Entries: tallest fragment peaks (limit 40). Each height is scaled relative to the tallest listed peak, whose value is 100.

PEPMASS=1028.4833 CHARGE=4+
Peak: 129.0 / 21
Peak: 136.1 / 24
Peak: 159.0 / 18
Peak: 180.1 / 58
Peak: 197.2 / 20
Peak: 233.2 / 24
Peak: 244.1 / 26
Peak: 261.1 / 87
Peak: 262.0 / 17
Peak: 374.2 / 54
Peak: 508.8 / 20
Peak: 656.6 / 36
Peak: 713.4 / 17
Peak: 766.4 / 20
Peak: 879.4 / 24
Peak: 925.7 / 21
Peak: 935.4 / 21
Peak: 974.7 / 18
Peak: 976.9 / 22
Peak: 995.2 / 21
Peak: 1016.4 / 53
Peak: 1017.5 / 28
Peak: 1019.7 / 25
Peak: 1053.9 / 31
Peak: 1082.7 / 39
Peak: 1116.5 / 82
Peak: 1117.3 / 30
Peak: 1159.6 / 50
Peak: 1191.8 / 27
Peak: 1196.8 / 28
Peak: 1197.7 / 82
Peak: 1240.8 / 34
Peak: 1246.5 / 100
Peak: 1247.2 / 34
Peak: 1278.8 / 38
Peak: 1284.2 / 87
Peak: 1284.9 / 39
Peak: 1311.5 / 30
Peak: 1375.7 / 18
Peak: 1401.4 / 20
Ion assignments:
m/z 766.4: y8
m/z 879.4: y9 +L
m/z 1016.4: y10 +H
m/z 508.8: y10++
m/z 1311.5: y13 +PVV
m/z 656.6: y13++
m/z 713.4: y14++ +N
m/z 976.9: y26+++
m/z 1053.9: y28+++ +DD
m/z 1082.7: y29+++ +S
m/z 1116.5: y30+++ +T
m/z 1159.6: y31+++ +E
m/z 1246.5: y33+++ +FN
m/z 1284.2: y34+++ +L
m/z 261.1: b2 +IM(ox)
m/z 374.2: b3 +L
m/z 1278.8: b21++
m/z 129.0: y1-H2O
m/z 935.4: b8-NH3
m/z 233.2: a2
m/z 136.1: Imm-Y
m/z 1017.5: y10 13C
Leading candidate: IM(ox)LFNETSDDFEFNADRYLFAENPVVHLDTATSGSK selected as M+1 (0.80); or something unlisted (0.20)
Observed mass: 4109.904 Da (M+1 peak)

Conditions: Digestion protease: trypsin. MS/MS on Orbitrap Fusion, fragmentation by HCD. MS2 resolution: low (0.5 m/z tolerance).